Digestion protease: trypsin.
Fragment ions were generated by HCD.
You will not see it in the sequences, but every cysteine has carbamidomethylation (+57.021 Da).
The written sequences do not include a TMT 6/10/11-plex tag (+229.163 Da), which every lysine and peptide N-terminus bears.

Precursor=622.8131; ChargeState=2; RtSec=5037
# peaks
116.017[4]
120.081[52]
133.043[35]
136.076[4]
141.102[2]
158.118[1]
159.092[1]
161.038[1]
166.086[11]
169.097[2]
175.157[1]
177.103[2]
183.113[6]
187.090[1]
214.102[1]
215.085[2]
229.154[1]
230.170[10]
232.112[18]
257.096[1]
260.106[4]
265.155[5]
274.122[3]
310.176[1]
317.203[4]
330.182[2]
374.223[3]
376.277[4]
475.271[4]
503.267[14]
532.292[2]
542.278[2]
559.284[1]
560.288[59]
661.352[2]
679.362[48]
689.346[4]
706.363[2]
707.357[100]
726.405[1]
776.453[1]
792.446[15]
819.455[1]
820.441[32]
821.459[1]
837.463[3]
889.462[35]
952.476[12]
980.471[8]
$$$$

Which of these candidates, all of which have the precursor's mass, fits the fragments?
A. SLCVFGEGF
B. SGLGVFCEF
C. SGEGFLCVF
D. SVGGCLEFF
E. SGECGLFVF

The answer is C. Ion matches (b and y): 2 for A, 3 for B, 9 for C, 2 for D and 6 for E.

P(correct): 0.99
Assigned peaks: imm. F = 120.081, imm. C(cam) = 133.043, y1+ = 166.086, whole tag = 230.170, internal CV-CO = 232.112, internal CV = 260.106, y2+ = 265.155, internal LC = 274.122, b1+ = 317.203, b2+ = 374.223, a3+ = 475.271, b3+ = 503.267, a4+ = 532.292, b4-H2O+ = 542.278, b4+ = 560.288, a5+ = 679.362, b5-H2O+ = 689.346, b5+ = 707.357, a6+ = 792.446, b6+ = 820.441, a7+ = 952.476, b7+ = 980.471